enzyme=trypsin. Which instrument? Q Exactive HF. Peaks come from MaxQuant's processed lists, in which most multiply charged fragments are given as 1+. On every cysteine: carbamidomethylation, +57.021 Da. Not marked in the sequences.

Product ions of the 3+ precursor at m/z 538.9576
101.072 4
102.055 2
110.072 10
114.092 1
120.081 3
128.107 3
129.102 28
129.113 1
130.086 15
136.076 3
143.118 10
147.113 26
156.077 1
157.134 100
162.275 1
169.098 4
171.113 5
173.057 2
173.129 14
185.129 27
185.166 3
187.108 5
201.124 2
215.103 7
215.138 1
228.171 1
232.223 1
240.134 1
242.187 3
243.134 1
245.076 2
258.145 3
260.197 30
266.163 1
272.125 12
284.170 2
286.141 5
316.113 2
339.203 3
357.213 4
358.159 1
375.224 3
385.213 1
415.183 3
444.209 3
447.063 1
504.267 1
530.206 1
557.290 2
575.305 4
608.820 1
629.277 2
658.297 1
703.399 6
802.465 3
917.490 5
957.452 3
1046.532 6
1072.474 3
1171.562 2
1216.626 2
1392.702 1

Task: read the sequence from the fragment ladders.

With a charge of 3+, the precursor at m/z 538.9576 amounts to 1613.851 Da as a neutral molecule.

With water plus a proton (19.018) as the starting point, the y ladder from the C-terminus reads:
y1 147.113: +128.095 = K
y2 260.197: +113.084 = L/I
y3 375.224: +115.027 = D
y4 504.267: +129.043 = maybe E
y5 575.305: +71.038 = A
y6 703.399: +128.094 = K
y7 802.465: +99.066 = V
y8 917.490: +115.025 = D
y9 1046.532: +129.042 = E
Step from the final y ion to the whole peptide (MH+): 568.33 = residues not identified by this step

Result: <gap 568.33>EDVKA<gap 129.043>DLK, incomplete where a mass is shown. L is written for L/I.

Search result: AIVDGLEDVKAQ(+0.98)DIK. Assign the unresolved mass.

AIVDGL accounts for the 568.33 gap (calc. 568.322).
Q(+0.98) accounts for the 129.043 gap (calc. 129.043).
The peptide's calculated mass is 1613.851 Da.

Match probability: 0.99
Explained peaks: imm. E = 102.055; y1-H2O = 129.102; y1-NH3 = 130.086; internal GL-CO = 143.118; y1 = 147.113; a2 = 157.134; internal GL = 171.113; internal DG = 173.057; b2 = 185.129; internal VD-CO = 187.108; internal VD = 215.103; internal LE-CO = 215.138; internal VK = 228.171; y2-H2O = 242.187; internal LE = 243.134; internal ED = 245.076; y2 = 260.197; internal VDG = 272.125; internal DGL = 286.141; internal AQ(+0.98)D = 316.113; y3-H2O = 357.213; internal LED = 358.159; y3 = 375.224; internal DGLE = 415.183; internal KAQ(+0.98)D = 444.209; y4 = 504.267; y5-H2O = 557.290; y5 = 575.305; y11 2+ = 608.820; y6 = 703.399; y7 = 802.465; y8 = 917.490; y9 = 1046.532